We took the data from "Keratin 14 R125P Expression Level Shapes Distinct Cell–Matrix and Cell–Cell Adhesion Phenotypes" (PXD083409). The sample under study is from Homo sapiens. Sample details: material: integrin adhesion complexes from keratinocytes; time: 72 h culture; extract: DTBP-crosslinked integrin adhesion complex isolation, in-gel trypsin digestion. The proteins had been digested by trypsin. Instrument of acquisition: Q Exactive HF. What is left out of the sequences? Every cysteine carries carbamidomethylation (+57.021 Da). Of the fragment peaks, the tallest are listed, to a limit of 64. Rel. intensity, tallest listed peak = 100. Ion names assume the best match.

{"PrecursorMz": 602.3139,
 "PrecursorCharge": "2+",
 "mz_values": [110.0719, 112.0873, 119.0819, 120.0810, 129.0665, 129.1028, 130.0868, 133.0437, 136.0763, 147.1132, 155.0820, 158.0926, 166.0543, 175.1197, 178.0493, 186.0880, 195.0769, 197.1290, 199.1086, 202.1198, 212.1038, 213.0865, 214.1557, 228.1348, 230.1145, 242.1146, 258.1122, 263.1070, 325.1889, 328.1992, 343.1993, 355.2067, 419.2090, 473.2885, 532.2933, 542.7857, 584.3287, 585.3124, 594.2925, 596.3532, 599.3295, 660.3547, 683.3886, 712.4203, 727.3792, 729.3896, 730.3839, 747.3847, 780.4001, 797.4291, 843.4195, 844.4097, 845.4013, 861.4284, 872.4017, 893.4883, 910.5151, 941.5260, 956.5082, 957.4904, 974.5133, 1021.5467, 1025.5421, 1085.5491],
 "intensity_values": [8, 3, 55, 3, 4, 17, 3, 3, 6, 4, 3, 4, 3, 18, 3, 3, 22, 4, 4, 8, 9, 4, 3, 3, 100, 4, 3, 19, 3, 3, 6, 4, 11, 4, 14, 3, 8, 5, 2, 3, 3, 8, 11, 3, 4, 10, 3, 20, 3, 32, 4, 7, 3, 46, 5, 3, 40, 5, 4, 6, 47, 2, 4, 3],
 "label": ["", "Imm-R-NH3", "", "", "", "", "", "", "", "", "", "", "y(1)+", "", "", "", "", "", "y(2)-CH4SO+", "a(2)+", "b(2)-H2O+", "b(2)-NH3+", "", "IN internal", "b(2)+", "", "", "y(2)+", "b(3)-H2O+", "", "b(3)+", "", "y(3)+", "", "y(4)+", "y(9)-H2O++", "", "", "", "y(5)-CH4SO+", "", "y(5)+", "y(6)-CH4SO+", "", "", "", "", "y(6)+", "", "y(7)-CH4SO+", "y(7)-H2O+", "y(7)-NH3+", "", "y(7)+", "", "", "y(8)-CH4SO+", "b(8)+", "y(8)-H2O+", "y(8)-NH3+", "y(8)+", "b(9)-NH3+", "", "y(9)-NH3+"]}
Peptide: TQINSQLRPM(+15.99)
Estimated confidence: probable
Not ruled out: TQINSQLRP(+15.99)M (outside chance)
Precursor mass error: +4.6 ppm; Backbone bonds with an ion: 8 of 9; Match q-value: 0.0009; Organism: Homo sapiens; Neutral mass: 1202.613 Da; Termini: one end was not made by the enzyme; Stretches of unproven order: T1-Q2